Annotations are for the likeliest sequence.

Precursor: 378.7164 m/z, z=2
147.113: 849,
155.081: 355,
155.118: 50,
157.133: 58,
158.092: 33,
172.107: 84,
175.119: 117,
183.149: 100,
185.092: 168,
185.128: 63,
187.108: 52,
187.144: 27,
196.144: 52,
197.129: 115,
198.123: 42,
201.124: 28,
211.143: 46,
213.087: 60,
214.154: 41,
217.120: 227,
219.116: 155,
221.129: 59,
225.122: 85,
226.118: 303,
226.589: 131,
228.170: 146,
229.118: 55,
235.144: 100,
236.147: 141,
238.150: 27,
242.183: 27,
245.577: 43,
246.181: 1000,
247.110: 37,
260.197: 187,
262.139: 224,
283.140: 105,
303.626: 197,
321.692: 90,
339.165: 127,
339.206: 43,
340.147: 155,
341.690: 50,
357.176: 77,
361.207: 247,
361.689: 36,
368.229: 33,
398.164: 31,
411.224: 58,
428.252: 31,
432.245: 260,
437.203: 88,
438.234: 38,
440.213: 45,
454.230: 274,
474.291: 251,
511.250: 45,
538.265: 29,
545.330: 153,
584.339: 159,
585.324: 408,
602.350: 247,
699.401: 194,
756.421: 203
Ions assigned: 147.113: y1+; 155.081: b2+; 198.123: int. PQ-CO; 201.124: int. ID-CO; 226.118: int. PQ; 228.170: y2-H2O+; 229.118: int. ID; 246.181: y2+; 283.140: b3+; 341.690: y6-NH3++; 357.176: int. QID; 361.207: y3+; 454.230: int. PQID; 474.291: y4+; 511.250: b5+; 584.339: y5-H2O+; 585.324: y5-NH3+; 602.350: y5+; 699.401: y6+; 756.421: prec+
Plausible peptides: {"GPQIDVK": "50%", "GPQLDVK": "50%"}

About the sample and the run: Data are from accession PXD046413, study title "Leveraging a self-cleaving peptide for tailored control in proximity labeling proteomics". Origin (species): Homo sapiens. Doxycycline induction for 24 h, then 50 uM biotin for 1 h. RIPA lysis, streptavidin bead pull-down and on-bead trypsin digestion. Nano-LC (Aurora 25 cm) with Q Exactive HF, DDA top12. Sample details: material: cells; extract: streptavidin pull-down of biotinylated proteins. enzyme=trypsin. For these measurements the instrument was Q Exactive HF. These are deconvoluted peaks, so an ion of higher charge, the precursor included, can appear at its 1+ m/z.